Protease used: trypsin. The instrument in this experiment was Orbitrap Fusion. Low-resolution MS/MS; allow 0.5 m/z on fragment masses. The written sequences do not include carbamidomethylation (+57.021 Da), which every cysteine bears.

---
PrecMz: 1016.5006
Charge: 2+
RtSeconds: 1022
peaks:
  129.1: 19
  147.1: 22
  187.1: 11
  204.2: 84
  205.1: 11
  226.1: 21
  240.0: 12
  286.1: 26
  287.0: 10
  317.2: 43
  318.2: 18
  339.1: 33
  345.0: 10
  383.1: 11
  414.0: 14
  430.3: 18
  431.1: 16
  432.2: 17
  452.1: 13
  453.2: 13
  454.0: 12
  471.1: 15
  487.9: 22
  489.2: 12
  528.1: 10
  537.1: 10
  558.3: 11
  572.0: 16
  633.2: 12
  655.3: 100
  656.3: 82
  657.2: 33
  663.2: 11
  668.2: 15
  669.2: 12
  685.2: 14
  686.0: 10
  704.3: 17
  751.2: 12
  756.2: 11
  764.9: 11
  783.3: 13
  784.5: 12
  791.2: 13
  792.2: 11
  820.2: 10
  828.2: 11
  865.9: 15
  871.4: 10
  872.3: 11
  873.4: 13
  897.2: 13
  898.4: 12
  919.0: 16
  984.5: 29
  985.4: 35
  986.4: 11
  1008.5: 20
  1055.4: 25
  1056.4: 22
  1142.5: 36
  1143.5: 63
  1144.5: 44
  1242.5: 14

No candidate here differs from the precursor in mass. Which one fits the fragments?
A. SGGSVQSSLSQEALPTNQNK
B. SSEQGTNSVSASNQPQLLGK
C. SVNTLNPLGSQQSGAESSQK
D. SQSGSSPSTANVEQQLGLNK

SSEQGTNSVSASNQPQLLGK (B).

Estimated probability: 0.99
Fragment annotation:
mz,ion
147.1,y1
204.2,y2
317.2,y3
430.3,y4
558.3,y5
655.3,y6
984.5,y9
1055.4,y10
1142.5,y11
572.0,y11²⁺
432.2,b4
489.2,b5
704.3,b7
791.2,b8
129.1,y1-H2O
187.1,y2-NH3
286.1,b3-H2O
471.1,b5-H2O
872.3,b9-H2O
873.4,b9-NH3